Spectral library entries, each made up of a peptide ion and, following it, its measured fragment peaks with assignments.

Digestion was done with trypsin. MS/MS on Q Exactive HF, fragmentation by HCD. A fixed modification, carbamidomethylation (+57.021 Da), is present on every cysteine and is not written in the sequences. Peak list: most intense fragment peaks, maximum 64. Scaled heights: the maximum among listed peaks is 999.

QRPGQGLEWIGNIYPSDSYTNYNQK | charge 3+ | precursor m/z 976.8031
{216.098, 629} [int. TN]
{227.103, 169}
{234.146, 174}
{242.151, 144}
{268.141, 192} [b(2)-17]
{272.125, 229}
{285.161, 301}
{327.130, 245}
{345.141, 141}
{347.168, 192}
{383.157, 349}
{384.142, 110}
{389.215, 135} [y(3)]
{397.209, 217}
{400.184, 213}
{425.241, 185}
{512.771, 120}
{526.769, 316} [b(9)^2]
{528.251, 154}
{547.286, 314}
{552.281, 127} [y(4)]
{583.314, 173} [b(10)^2]
{611.823, 243} [b(11)^2]
{618.323, 204}
{658.793, 257} [y(11)^2]
{659.839, 158} [b(12)-18^2]
{660.334, 221} [b(12)-17^2]
{666.321, 156} [y(5)]
{668.843, 464} [b(12)^2]
{675.317, 126}
{705.355, 377}
{716.875, 264} [b(13)-17^2]
{725.389, 243} [b(13)^2]
{737.409, 144} [b(7)]
{740.320, 116} [y(12)^2]
{767.371, 225} [y(6)]
{804.867, 246}
{818.442, 147}
{849.431, 134} [b(8)-17]
{866.451, 439} [b(8)]
{905.472, 230}
{928.362, 125}
{930.444, 143} [y(7)]
{982.433, 223}
{992.501, 433}
{1017.463, 255} [y(8)]
{1035.504, 168} [b(9)-17]
{1052.528, 335} [b(9)]
{1093.553, 342}
{1165.617, 158} [b(10)]
{1184.492, 280}
{1194.600, 527}
{1219.521, 191} [y(10)]
{1299.533, 478}
{1316.578, 999} [y(11)]
{1319.629, 138}
{1322.656, 234}
{1336.678, 114} [b(12)]
{1337.680, 133} [b(12) iso1]
{1412.608, 378}
{1421.774, 109}
{1423.707, 244}
{1479.645, 237} [y(12)]
{1608.731, 328}
Conf.: confident